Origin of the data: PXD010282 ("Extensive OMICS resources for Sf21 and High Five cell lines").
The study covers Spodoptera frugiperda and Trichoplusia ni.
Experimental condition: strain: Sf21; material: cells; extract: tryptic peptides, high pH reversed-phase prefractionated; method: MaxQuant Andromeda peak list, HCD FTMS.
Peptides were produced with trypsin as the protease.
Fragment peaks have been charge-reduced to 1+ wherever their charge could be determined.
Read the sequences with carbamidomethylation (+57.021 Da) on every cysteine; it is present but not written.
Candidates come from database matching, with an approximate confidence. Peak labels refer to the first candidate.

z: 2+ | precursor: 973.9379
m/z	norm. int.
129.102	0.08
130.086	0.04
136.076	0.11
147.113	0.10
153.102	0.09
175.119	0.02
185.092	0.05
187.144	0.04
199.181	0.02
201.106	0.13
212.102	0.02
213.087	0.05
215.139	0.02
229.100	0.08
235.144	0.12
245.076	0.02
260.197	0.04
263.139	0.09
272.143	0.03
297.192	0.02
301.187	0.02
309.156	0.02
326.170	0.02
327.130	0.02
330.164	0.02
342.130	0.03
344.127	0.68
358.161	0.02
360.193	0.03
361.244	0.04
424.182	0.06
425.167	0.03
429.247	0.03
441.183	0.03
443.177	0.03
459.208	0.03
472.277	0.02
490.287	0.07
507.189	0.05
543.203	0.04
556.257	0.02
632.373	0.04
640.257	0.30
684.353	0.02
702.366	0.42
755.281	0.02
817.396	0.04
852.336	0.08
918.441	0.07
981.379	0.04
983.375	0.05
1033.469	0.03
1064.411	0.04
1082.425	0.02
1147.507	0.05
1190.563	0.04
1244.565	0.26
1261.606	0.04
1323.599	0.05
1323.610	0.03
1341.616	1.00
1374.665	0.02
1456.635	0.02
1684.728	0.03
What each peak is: 147.11: y1 | 260.20: y2 | 361.24: y3 | 490.29: y4 | 702.37: y6 | 817.40: y7 | 918.44: y8 | 1033.47: y9 | 1147.51: y10 | 1244.57: y11 | 1341.62: y12 | 1456.64: y13 | 1684.73: y15 | 263.14: b2 | 360.19: b3 | 129.10: y1-H2O | 130.09: y1-NH3 | 472.28: y4-H2O | 684.35: y6-H2O | 1323.61: y12-H2O | 235.14: a2 | 185.09: DP-CO internal | 187.14: TI-CO internal | 201.11: PM-CO internal | 212.10: PN internal | 213.09: DP internal | 215.14: TI internal | 229.10: PM internal | 245.08: DE internal | 309.16: PPN internal | 327.13: PND internal | 342.13: PDE internal | 344.13: PMD internal | 424.18: DPPN internal | 441.18: PMDP internal | 443.18: PDET internal | 459.21: DETI internal | 507.19: YPMD internal | 543.20: PNDTD internal | 556.26: PDETI internal | 640.26: PPNDTD internal | 136.08: imm Y
Top hit: VYPMDPPNDTDPDETIK (high)
Mods: none
Chemical formula: C84H127N19O32S
Calculated monoisotopic mass: 1945.8615 Da
Matched intensity: 85%
Backbone bonds with an ion: 14 of 16
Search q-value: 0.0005
Stretches of unproven order: V1-Y2, P12-D13